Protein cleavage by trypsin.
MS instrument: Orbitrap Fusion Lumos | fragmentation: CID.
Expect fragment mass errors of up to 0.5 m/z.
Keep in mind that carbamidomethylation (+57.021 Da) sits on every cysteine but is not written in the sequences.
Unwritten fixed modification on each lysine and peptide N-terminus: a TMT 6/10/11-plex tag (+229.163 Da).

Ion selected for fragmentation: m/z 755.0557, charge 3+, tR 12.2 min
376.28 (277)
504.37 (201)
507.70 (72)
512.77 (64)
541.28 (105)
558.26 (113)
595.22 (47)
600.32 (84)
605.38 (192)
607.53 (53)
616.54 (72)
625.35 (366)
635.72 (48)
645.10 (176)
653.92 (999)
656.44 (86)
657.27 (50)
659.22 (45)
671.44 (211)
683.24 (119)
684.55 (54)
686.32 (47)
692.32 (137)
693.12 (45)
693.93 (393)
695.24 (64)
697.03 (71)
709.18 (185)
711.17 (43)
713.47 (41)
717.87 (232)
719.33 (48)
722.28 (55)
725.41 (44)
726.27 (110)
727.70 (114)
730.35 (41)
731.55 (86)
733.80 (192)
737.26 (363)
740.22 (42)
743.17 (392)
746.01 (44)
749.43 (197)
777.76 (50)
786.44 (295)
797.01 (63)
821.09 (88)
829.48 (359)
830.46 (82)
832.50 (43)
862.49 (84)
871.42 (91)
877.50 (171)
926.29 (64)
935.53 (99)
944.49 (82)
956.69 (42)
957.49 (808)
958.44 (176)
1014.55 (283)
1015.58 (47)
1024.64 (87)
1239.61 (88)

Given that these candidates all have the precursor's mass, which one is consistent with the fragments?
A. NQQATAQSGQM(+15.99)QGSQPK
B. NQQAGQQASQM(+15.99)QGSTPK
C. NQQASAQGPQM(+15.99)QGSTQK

C

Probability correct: 99%
Fragment assignments:
376.28	y1
504.37	y2
507.70	b8(2+)
512.77	y7(2+)
600.32	b3
605.38	y3
625.35	y9(2+)
653.92	y10(2+)
671.44	b4
692.32	y4
693.12	y4 isotope
693.93	b11(2+)
717.87	y11(2+)
749.43	y5
786.44	b13(2+)
797.01	y13(2+)
821.09	b14-18(2+)
829.48	b6
830.46	b6 isotope
832.50	y14(2+)
871.42	b15-18(2+)
877.50	y6
935.53	b16-18(2+)
944.49	b16(2+)
957.49	b7
958.44	b7 isotope
1014.55	b8
1015.58	b8 isotope
1024.64	y7
1239.61	b10